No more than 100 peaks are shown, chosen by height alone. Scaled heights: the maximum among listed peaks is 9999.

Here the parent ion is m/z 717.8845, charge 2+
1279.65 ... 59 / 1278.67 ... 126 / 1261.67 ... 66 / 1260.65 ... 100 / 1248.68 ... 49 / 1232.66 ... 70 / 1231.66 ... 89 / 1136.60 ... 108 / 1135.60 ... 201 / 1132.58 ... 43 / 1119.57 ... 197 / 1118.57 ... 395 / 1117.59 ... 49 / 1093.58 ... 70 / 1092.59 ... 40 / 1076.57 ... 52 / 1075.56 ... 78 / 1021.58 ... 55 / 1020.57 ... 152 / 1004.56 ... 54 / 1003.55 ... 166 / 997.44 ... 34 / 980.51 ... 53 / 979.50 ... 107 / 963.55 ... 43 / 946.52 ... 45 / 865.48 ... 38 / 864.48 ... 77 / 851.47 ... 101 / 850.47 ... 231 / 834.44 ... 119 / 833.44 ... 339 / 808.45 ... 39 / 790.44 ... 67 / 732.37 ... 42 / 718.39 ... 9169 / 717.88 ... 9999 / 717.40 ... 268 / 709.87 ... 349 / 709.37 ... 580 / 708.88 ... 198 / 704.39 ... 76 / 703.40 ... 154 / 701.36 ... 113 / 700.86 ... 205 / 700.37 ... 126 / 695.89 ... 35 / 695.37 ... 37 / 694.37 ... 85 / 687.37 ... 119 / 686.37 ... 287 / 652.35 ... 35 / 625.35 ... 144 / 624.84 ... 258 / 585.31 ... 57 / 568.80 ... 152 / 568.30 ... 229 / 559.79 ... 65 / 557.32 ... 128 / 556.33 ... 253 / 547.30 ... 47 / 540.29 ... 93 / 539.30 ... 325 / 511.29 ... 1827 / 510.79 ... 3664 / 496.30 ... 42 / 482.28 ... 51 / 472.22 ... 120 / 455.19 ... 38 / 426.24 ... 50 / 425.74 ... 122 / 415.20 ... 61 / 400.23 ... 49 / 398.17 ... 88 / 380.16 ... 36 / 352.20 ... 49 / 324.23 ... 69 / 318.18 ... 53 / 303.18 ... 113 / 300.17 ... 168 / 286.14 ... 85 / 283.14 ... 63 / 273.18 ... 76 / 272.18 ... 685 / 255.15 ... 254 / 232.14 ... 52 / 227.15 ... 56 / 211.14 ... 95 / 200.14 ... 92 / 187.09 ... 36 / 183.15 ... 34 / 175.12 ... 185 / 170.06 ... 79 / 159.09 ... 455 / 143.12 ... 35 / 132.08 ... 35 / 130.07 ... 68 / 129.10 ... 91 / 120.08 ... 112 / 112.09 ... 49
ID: WLDGLFFPRAGR
Confidence: 99%
Other candidates: -
Modified residues: none
Error: -1.6 ppm
Precursor neutral mass: 1433.754 Da
Residues the ladder does not order: P8-R9
Explained peaks: 112.09 -> imm(R-NH3), 120.08 -> imm(F), 159.09 -> imm(W), 175.12 -> y1, 232.14 -> y2, 272.18 -> a2, 273.18 -> a2 isotope, 286.14 -> LDG internal, 300.17 -> b2, 303.18 -> y3, 318.18 -> GLF internal, 352.20 -> y6++, 415.20 -> b3, 425.74 -> y7++, 426.24 -> y7++ isotope, 472.22 -> b4, 482.28 -> y8++, 510.79 -> y9++, 511.29 -> y9++ isotope, 539.30 -> y5-NH3, 556.33 -> y5, 559.79 -> y10-NH3++, 568.30 -> y10++, 568.80 -> y10++ isotope, 585.31 -> b5, 624.84 -> y11++, 625.35 -> y11++ isotope, 686.37 -> y6-NH3, 687.37 -> y6-NH3 isotope, 703.40 -> y6, 708.88 -> p-H2O++, 709.37 -> p-NH3++, 709.87 -> p-NH3++ isotope, 717.88 -> p++, 718.39 -> p++ isotope, 732.37 -> b6, 833.44 -> y7-NH3, 834.44 -> y7-NH3 isotope, 850.47 -> y7, 851.47 -> y7 isotope, 946.52 -> y8-NH3, 963.55 -> y8, 1003.55 -> y9-NH3, 1004.56 -> y9-NH3 isotope, 1020.57 -> y9, 1021.58 -> y9 isotope, 1117.59 -> y10-H2O, 1118.57 -> y10-NH3, 1119.57 -> y10-NH3 isotope, 1135.60 -> y10, 1136.60 -> y10 isotope, 1231.66 -> y11-NH3, 1232.66 -> a11, 1248.68 -> y11, 1260.65 -> b11, 1261.67 -> b11 isotope

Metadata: Conditions of this sample: run type: standard. The peptide ions were fragmented by HCD. No biological sample was used; the peptides were synthesised.